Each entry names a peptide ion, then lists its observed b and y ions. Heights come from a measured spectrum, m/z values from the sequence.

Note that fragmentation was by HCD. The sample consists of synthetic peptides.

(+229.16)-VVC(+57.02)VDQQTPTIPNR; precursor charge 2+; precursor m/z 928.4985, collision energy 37
mz[175.119] = 290 <y1>
mz[289.162] = 30 <y2>
mz[329.239] = 1000 <b1>
mz[386.215] = 640 <y3>
mz[428.307] = 490 <b2>
mz[499.299] = 130 <y4>
mz[588.338] = 430 <b3>
mz[600.346] = 30 <y5>
mz[687.406] = 220 <b4>
mz[697.399] = 400 <y6>
mz[798.447] = 130 <y7>
mz[802.433] = 670 <b5>
mz[926.505] = 90 <y8>
mz[930.492] = 200 <b6>
mz[1054.564] = 700 <y9>
mz[1058.550] = 240 <b7>
mz[1159.598] = 200 <b8>
mz[1169.591] = 190 <y10>
mz[1268.659] = 110 <y11>
mz[1357.698] = 60 <b10>
mz[1428.690] = 240 <y12>
mz[1470.782] = 30 <b11>
mz[1527.758] = 300 <y13>

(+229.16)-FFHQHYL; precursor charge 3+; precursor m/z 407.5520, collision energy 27
mz[132.102] = 160 <y1>
mz[295.165] = 210 <y2>
mz[331.187] = 80 <b3 2+>
mz[349.174] = 50 <y5 2+>
mz[377.239] = 230 <b1>
mz[395.216] = 370 <b4 2+>
mz[422.709] = 10 <y6 2+>
mz[432.224] = 50 <y3>
mz[463.745] = 1000 <b5 2+>
mz[524.307] = 370 <b2>
mz[545.277] = 150 <b6 2+>
mz[560.283] = 40 <y4>
mz[661.366] = 330 <b3>
mz[697.342] = 30 <y5>
mz[789.424] = 630 <b4>

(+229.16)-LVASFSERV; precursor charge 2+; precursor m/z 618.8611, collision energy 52
mz[118.086] = 30 <y1>
mz[274.187] = 210 <y2>
mz[343.254] = 1000 <b1>
mz[403.230] = 40 <y3>
mz[442.323] = 600 <b2>
mz[490.262] = 30 <y4>
mz[513.360] = 540 <b3>
mz[600.392] = 390 <b4>
mz[724.362] = 20 <y6>
mz[747.460] = 30 <b5>
mz[795.400] = 90 <y7>
mz[834.492] = 10 <b6>
mz[894.468] = 20 <y8>
mz[963.535] = 20 <b7>

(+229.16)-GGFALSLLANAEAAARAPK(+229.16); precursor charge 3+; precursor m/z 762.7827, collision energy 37
mz[287.192] = 177 <b1>
mz[344.213] = 206 <b2>
mz[350.737] = 59 <y4 2+>
mz[376.276] = 265 <y1>
mz[386.256] = 88 <y5 2+>
mz[421.774] = 118 <y6 2+>
mz[457.293] = 1000 <y7 2+>
mz[473.328] = 1000 <y2>
mz[491.282] = 412 <b3>
mz[521.814] = 59 <y8 2+>
mz[544.366] = 471 <y3>
mz[557.333] = 147 <y9 2+>
mz[562.319] = 647 <b4>
mz[614.354] = 265 <y10 2+>
mz[649.873] = 323 <y11 2+>
mz[675.403] = 529 <b5>
mz[700.467] = 59 <y4>
mz[706.415] = 353 <y12 2+>
mz[806.473] = 529 <y14 2+>
mz[842.541] = 177 <y6>
mz[863.015] = 294 <y15 2+>
mz[871.991] = 353 <b16 2+>
mz[875.519] = 647 <b7>
mz[898.533] = 265 <y16 2+>
mz[907.510] = 118 <b17 2+>
mz[913.578] = 206 <y7>
mz[972.067] = 88 <y17 2+>
mz[988.603] = 353 <b8>
mz[1000.578] = 118 <y18 2+>
mz[1042.621] = 177 <y8>
mz[1059.640] = 177 <b9>
mz[1113.658] = 147 <y9>
mz[1173.683] = 59 <b10>
mz[1227.701] = 206 <y10>
mz[1244.720] = 59 <b11>
mz[1298.738] = 265 <y11>
mz[1373.763] = 88 <b12>
mz[1411.822] = 118 <y12>
mz[1611.938] = 59 <y14>

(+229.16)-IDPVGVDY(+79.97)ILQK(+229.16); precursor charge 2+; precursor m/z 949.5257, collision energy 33
mz[343.254] = 160 <b1>
mz[376.276] = 210 <y1>
mz[458.281] = 1000 <b2>
mz[504.334] = 100 <y2>
mz[555.334] = 20 <b3>
mz[617.418] = 100 <y3>
mz[654.402] = 110 <b4>
mz[711.424] = 40 <b5>
mz[720.889] = 20 <y10 2+>
mz[730.502] = 20 <y4>
mz[810.492] = 50 <b6>
mz[925.519] = 90 <b7>
mz[973.532] = 80 <y5>
mz[1088.559] = 60 <y6>
mz[1168.549] = 20 <b8>
mz[1187.627] = 20 <y7>
mz[1244.649] = 110 <y8>
mz[1281.633] = 30 <b9>
mz[1394.717] = 30 <b10>
mz[1440.770] = 330 <y10>
mz[1522.776] = 40 <b11>
mz[1555.797] = 40 <y11>

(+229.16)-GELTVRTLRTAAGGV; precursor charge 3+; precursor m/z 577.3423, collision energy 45
mz[118.086] = 630 <y1>
mz[175.108] = 600 <y2>
mz[232.129] = 160 <y3>
mz[287.192] = 170 <b1>
mz[303.166] = 50 <y4>
mz[374.203] = 30 <y5>
mz[416.234] = 1000 <b2>
mz[443.271] = 150 <b6 2+>
mz[475.251] = 20 <y6>
mz[493.795] = 90 <b7 2+>
mz[529.318] = 660 <b3>
mz[550.337] = 130 <b8 2+>
mz[550.830] = 100 <y11 2+>
mz[601.354] = 40 <y12 2+>
mz[630.366] = 540 <b4>
mz[657.896] = 100 <y13 2+>
mz[722.418] = 20 <y14 2+>
mz[729.434] = 180 <b5>
mz[744.436] = 130 <y8>
mz[845.484] = 240 <y9>

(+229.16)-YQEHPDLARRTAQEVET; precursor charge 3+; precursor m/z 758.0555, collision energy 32
mz[120.066] = 40 <y1>
mz[249.108] = 20 <y2>
mz[393.234] = 60 <b1>
mz[394.200] = 80 <b4 2+>
mz[500.240] = 50 <b6 2+>
mz[521.292] = 50 <b2>
mz[556.782] = 20 <b7 2+>
mz[580.805] = 20 <y10 2+>
mz[637.347] = 1000 <y11 2+>
mz[650.335] = 260 <b3>
mz[670.351] = 60 <b9 2+>
mz[694.860] = 20 <y12 2+>
mz[743.386] = 330 <y13 2+>
mz[748.402] = 40 <b10 2+>
mz[787.394] = 150 <b4>
mz[811.916] = 280 <y14 2+>
mz[876.437] = 20 <y15 2+>
mz[884.446] = 20 <b5>
mz[933.464] = 20 <y8>
mz[940.466] = 60 <y16 2+>
mz[999.473] = 270 <b6>
mz[1273.686] = 20 <y11>

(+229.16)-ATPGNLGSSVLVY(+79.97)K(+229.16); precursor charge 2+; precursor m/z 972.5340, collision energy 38
mz[301.207] = 810 <b1>
mz[376.276] = 880 <y1>
mz[402.255] = 1000 <b2>
mz[556.329] = 90 <b4>
mz[619.305] = 560 <y2>
mz[670.372] = 290 <b5>
mz[718.374] = 320 <y3>
mz[783.456] = 160 <b6>
mz[831.458] = 450 <y4>
mz[840.478] = 110 <b7>
mz[927.510] = 110 <b8>
mz[1014.542] = 130 <b9>
mz[1017.558] = 130 <y6>
mz[1104.590] = 120 <y7>
mz[1113.610] = 160 <b10>
mz[1161.612] = 180 <y8>
mz[1226.694] = 120 <b11>
mz[1274.696] = 60 <y9>
mz[1325.763] = 130 <b12>
mz[1542.813] = 160 <y12>

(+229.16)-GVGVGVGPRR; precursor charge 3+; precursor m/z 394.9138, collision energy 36
mz[175.119] = 350 <y1>
mz[214.640] = 30 <y3 2+>
mz[243.151] = 60 <y4 2+>
mz[287.192] = 120 <b1>
mz[292.685] = 30 <y5 2+>
mz[321.196] = 50 <y6 2+>
mz[370.730] = 20 <y7 2+>
mz[386.260] = 190 <b2>
mz[399.241] = 70 <y8 2+>
mz[428.273] = 60 <y3>
mz[443.282] = 1000 <b3>
mz[448.775] = 60 <y9 2+>
mz[485.294] = 180 <y4>
mz[542.350] = 260 <b4>
mz[584.363] = 50 <y5>
mz[599.371] = 640 <b5>
mz[641.384] = 170 <y6>
mz[698.440] = 30 <b6>
mz[740.453] = 30 <y7>
mz[755.461] = 60 <b7>
mz[797.474] = 70 <y8>